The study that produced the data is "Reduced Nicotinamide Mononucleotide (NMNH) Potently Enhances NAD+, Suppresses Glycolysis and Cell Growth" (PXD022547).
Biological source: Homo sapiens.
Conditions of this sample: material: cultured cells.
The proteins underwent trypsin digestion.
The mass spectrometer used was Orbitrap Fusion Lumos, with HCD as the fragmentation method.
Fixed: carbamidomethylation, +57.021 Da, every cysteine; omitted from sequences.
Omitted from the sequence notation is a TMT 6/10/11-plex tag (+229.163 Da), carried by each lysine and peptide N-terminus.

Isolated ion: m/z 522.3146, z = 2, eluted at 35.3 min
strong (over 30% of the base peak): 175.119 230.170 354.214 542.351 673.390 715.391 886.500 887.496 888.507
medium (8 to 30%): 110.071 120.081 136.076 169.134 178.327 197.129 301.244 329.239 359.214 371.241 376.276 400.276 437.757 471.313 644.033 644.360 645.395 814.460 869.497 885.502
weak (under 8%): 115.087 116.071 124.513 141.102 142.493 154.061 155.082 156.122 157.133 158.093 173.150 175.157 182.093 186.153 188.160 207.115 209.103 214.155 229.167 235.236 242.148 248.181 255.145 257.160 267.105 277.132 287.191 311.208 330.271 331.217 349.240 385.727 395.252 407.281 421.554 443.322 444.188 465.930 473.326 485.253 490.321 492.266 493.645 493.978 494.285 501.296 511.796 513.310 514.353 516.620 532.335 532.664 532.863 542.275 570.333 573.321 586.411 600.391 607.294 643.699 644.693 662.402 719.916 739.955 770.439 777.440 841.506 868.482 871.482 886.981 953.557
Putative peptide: VAAAMPVR
How sure: 99%
Other contenders: none in contention
Formula: C43[13C]4H83N12[15N]O11S
Calculated monoisotopic mass: 1042.6160 Da
Error: -1.3 ppm
Cleavages seen: 7 of 7
Protein's organism: Homo sapiens
Measured neutral mass: 1042.615 Da
Residues the ladder does not order: none
Ion assignments: 542.351 [b4], 230.170 [whole tag], 673.390 [b5], 715.391 [y7], 175.119 [y1], 354.214 [y3-NH3], 329.239 [b1], 644.360 [y6], 471.313 [b3], 301.244 [a1], 169.134 [internal-PV-CO], 400.276 [b2], 197.129 [internal-PV], 371.241 [y3], 645.395 [a5], 158.093 [y1-NH3], 485.253 [y4-NH3], 257.160 [y2-NH3], 573.321 [y5], 514.353 [a4], 513.310 [p-H2O 2+], 443.322 [a3], 770.439 [b6]